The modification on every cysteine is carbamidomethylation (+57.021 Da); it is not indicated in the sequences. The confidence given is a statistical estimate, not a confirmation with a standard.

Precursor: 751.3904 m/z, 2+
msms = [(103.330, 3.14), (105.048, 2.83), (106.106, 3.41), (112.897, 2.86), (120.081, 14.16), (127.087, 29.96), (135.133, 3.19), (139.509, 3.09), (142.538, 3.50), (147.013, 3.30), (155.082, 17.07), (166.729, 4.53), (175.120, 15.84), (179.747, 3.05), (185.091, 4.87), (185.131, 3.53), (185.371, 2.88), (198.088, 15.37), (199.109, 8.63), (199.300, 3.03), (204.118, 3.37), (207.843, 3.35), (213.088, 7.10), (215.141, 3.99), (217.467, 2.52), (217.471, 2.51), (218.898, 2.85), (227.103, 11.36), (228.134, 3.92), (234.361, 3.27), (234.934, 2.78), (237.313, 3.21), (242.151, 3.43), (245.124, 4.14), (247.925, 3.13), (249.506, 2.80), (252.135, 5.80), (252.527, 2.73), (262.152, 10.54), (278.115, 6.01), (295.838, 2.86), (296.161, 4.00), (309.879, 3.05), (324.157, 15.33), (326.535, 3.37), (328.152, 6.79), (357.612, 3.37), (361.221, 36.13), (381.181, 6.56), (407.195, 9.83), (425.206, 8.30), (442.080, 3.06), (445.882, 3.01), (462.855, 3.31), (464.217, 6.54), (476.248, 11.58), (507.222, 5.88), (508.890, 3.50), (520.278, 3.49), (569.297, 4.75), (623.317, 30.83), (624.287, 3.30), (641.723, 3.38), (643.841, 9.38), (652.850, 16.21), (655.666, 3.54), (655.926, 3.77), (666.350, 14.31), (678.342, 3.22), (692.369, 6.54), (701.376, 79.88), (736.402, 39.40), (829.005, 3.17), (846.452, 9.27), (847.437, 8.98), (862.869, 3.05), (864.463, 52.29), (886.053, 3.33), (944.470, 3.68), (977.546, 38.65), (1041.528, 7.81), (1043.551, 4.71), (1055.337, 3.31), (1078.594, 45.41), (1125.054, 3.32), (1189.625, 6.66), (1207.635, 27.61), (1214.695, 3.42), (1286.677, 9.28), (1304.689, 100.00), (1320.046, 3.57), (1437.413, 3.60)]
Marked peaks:
y1 +R 175.120
y2 +S 262.152
y3 +V 361.221
y4 +D 476.248
y5 +F 623.317
y6 +I 736.402
y7 +Q 864.463
y8 +L 977.546
y9 +T 1078.594
y10 +E 1207.635
y11 +P 1304.689
y11^2 652.850
y12^2 +P 701.376
b2 +[+43.0058]-GP 198.088
y2-NH3 245.124
y7-H2O 846.452
y7-NH3 847.437
y10-H2O 1189.625
y11-H2O 1286.677
y11-H2O^2 643.841
y12-H2O^2 692.369
b5-H2O 507.222
int. PE-CO 199.109
int. TL 215.141
int. PE 227.103
int. LQ 242.151
int. PPE 324.157
int. PET 328.152
int. PPET 425.206
int. PETLQ 569.297
int. PPETLQ 666.350
Imm-F 120.081
Possible sequences: {"[+43.0058]-GPPETLQIFDVSR": 0.99}
Modifications: carbamylation on the N-terminus
Molecular formula: C66H104N18O22
Calculated monoisotopic mass: 1500.7573 Da
Precursor mass error: +6.0 ppm
Protein match: Titin (TTN, Q8WZ42)
Position in protein: 30860-30872
Organism: Homo sapiens

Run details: Organism(s): Homo sapiens. These are HCD spectra.